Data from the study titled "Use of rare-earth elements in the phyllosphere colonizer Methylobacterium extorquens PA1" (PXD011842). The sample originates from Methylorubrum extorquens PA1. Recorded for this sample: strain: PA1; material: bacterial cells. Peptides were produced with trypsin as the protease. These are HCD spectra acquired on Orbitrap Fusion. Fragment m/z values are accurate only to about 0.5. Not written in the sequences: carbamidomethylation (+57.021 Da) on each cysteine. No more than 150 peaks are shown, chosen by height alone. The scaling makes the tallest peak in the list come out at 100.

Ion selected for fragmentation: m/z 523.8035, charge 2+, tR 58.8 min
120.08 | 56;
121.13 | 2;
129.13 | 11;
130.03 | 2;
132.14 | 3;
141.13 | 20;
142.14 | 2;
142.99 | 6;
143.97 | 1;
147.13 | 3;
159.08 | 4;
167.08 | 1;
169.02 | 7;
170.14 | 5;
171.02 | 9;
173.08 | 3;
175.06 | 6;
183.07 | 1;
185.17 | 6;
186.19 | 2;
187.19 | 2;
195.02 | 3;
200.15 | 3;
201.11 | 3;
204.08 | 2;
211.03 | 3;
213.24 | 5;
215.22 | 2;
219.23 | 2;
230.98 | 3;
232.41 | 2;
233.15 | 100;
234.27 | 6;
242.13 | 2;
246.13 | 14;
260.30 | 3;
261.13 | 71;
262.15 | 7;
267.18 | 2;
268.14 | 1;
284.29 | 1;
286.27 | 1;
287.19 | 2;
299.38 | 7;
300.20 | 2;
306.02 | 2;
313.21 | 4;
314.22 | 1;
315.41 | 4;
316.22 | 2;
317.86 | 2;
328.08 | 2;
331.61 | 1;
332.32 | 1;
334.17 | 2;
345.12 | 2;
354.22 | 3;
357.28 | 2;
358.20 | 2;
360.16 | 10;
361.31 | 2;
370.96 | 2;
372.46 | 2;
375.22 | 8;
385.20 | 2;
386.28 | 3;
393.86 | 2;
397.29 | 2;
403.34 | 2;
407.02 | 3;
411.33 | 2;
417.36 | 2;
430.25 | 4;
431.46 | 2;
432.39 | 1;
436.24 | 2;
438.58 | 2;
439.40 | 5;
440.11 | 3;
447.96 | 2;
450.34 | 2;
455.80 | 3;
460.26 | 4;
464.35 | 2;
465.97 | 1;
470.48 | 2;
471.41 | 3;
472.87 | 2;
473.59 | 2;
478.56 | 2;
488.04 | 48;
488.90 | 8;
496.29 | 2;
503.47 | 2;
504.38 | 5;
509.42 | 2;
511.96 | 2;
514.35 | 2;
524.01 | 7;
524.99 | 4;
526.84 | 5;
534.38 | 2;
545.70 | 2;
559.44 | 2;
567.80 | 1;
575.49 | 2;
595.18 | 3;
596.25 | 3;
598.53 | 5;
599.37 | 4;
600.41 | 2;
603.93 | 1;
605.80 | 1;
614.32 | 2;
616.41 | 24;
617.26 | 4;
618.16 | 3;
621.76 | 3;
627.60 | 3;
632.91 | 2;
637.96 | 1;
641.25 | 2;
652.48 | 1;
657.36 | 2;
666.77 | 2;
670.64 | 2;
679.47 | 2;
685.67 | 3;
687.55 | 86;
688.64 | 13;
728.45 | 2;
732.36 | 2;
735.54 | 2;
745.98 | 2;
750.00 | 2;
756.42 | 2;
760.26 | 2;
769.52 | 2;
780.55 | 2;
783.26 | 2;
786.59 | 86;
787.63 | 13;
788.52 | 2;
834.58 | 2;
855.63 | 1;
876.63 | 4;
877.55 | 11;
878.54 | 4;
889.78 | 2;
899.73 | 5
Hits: {"FLVAQLEAR": "very strong"}
Intensity explained: 47%; Observed mass: 1045.592 Da; Residues whose order the peaks leave open: F1-L2, Q5-L6
Peak identities:
* 175.06 = y1
* 233.15 = a2
* 246.13 = y2
* 261.13 = b2
* 358.20 = y3-NH3
* 360.16 = b3
* 361.31 = b3 iso1
* 375.22 = y3
* 616.41 = y5
* 617.26 = y5 iso1
* 687.55 = y6
* 688.64 = y6 iso1
* 786.59 = y7
* 787.63 = y7 iso1